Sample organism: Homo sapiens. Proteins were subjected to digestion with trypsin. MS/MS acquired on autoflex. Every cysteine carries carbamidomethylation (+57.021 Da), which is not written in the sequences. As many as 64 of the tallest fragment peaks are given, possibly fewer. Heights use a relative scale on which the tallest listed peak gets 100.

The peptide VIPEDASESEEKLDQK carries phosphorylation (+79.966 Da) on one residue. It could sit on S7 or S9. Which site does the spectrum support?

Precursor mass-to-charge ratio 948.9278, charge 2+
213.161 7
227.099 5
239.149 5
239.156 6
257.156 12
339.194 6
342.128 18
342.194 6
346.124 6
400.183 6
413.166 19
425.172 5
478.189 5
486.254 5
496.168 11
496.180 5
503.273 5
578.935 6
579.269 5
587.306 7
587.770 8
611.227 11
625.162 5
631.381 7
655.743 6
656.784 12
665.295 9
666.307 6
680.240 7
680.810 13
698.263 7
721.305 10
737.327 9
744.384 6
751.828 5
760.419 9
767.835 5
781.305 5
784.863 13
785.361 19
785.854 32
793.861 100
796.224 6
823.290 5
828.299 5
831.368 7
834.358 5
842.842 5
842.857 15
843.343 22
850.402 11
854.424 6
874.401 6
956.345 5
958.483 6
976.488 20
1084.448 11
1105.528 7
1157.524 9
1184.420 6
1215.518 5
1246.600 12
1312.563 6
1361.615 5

It is S7, and not S9, that fits y8 at 976.488 and y9 at 1105.528. The peptide is VIPEDAS(ph)ESEEKLDQK, with the modification on S7.

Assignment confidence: 95%
Fragment ions: 503.273 y4; 631.381 y5; 760.419 y6; 976.488 y8; 1105.528 y9; 842.857 y14++; 213.161 b2; 486.254 y4-NH3; 958.483 y8-H2O; 680.810 y12-H3PO4++; 793.861 y14-H3PO4++; 850.402 y15-H3PO4++; 342.128 int PED; 346.124 int ESE; 413.166 int PEDA